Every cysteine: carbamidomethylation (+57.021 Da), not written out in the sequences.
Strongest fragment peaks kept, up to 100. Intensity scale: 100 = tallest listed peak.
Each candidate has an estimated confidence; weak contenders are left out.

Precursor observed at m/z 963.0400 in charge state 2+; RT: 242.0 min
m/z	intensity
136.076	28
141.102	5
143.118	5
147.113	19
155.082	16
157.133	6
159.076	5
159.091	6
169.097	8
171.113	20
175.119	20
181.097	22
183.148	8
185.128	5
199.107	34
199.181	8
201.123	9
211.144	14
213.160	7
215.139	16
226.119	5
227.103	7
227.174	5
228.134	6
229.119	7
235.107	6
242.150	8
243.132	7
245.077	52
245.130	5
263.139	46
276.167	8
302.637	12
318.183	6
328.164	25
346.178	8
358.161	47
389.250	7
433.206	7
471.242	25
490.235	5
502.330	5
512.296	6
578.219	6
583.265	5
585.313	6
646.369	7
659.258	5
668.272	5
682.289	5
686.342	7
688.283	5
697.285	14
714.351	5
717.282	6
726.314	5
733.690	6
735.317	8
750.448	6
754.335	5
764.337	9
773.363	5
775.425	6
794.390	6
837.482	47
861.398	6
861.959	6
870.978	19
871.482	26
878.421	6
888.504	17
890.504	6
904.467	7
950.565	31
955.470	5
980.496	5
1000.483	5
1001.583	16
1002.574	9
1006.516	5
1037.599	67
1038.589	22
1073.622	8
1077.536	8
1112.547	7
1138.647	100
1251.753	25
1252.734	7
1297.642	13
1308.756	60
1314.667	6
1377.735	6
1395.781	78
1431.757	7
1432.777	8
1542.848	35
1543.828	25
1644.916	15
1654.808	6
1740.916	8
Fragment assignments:
* 175.12 = y(1)
* 276.17 = y(2)
* 389.25 = y(3)
* 502.33 = y(4)
* 750.45 = y(6)
* 837.48 = y(7)
* 950.57 = y(8)
* 1037.60 = y(9)
* 1138.65 = y(10)
* 1308.76 = y(12)
* 1395.78 = y(13)
* 1542.85 = y(14)
* 870.98 = y(16) 2+
* 185.13 = b(2)
* 646.37 = y(12)-NH3 2+
* 157.13 = a(2)
* 328.16 = internal PTF-H2O
* 346.18 = internal PTF
* 433.21 = internal PTFS
* 871.48 = y(16) 2+ iso1
Top hit: LAPTFSGLTSISTFLLTR
Match confidence: confident
Close rivals: none found
Modified residues: none | Chemical formula: C89H145N21O26 | Calculated mass: 1924.0670 Da | Mass error: -0.8 ppm | Explained intensity: 40% | Cleavages seen: 13 of 17 | Measured neutral mass: 1924.065 Da

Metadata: Taxon: Homo sapiens. Conditions of this sample: strain: OVISE; material: cultured cells; genotype: ARID1A mutant with tet-inducible wild-type ARID1A; treatment: doxycycline (ARID1A induction); dose: 1 µg/ml; time: 96 h; medium: RPMI 1640 with 10% fetal calf serum. MS/MS fragmentation: HCD.